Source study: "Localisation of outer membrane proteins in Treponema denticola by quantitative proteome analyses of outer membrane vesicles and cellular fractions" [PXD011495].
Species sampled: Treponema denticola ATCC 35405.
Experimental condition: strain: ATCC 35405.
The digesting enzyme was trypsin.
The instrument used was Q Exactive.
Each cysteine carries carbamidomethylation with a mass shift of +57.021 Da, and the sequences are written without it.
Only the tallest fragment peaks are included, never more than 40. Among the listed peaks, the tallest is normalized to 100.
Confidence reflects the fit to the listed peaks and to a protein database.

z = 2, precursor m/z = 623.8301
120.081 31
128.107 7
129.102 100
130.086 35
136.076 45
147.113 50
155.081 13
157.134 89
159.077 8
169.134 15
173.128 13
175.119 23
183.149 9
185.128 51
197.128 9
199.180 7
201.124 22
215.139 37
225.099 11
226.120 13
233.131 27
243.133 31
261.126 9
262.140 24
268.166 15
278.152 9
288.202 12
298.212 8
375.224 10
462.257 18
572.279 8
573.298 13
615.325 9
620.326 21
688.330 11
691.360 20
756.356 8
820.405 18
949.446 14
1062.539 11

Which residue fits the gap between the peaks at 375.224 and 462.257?
They sit 87.033 apart, and that matches serine (S) (residue mass 87.032).

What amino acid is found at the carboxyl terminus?
K, that is, lysine.

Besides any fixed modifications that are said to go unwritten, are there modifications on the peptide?
Yes, it has deamidation on Q5.

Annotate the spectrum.
147.11 -> y1 | 262.14 -> y2 | 375.22 -> y3 | 462.26 -> y4 | 620.33 -> y6 | 691.36 -> y7 | 820.41 -> y8 | 949.45 -> y9 | 1062.54 -> y10 | 185.13 -> b2 | 298.21 -> b3 | 129.10 -> y1-H2O | 130.09 -> y1-NH3 | 157.13 -> a2 | 159.08 -> int. GT | 173.13 -> int. SI-CO | 201.12 -> int. SI | 215.14 -> int. LE-CO | 243.13 -> int. LE

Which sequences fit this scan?
AILEQ(deam)AGTSIDK (high, 99%)

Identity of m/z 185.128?
m/z: 185.128 | Ion: b2 | Description: the first 2 residues (AI), charge 1+